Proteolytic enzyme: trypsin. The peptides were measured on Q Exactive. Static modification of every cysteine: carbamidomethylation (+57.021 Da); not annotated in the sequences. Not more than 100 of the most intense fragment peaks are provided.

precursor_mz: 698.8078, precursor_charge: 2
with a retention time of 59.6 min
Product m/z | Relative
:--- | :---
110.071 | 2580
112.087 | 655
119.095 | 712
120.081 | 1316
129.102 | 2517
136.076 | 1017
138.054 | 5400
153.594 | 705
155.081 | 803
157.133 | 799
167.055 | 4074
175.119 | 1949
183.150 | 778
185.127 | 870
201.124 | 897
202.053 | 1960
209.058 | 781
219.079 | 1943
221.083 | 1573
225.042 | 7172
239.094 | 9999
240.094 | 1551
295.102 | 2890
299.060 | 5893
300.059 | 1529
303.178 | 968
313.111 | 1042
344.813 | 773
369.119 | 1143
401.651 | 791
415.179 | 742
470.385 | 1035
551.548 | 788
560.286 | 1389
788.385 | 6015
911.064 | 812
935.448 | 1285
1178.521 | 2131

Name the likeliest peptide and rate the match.
AM(ox)ENFPMWAGAR (99%)

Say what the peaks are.
175.12 y_1 +R, 303.18 y_3 +GA, 560.29 y_5 +WA, 788.39 y_7 +PM, 935.45 y_8 +F, 1178.52 y_10 +EN, 219.08 b_2 +AM(ox), 155.08 b_2-CH4SO, 415.18 int PMW, 112.09 Imm-R-NH3, 120.08 Imm-F

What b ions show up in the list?
b2.

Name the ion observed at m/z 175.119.
The signal at m/z 175.119 corresponds to y_1, namely the last residue (R), charge 1+.